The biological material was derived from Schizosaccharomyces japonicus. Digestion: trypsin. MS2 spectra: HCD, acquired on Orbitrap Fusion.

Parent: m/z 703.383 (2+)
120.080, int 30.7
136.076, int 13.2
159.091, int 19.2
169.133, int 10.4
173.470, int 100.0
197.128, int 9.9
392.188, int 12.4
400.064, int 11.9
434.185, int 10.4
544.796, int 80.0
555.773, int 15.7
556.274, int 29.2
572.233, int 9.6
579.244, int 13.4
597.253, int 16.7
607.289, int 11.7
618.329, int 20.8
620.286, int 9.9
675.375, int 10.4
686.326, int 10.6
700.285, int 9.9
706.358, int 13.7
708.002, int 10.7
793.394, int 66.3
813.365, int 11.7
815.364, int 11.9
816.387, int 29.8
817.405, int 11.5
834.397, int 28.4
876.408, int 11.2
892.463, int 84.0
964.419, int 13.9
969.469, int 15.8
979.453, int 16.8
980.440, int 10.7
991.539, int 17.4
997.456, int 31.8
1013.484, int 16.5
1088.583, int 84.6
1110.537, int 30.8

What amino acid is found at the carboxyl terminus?
That is lysine (K).

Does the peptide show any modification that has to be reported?
None to report.

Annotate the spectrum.
120.080 Imm-F
169.133 internal-PV-28
197.128 internal-PV
544.796 y10^2+
607.289 y5
618.329 y11^2+
706.358 y6
793.394 y7
892.463 y8
991.539 y9
1088.583 y10

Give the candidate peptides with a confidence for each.
IGFPVVSVTETEK, probability 0.99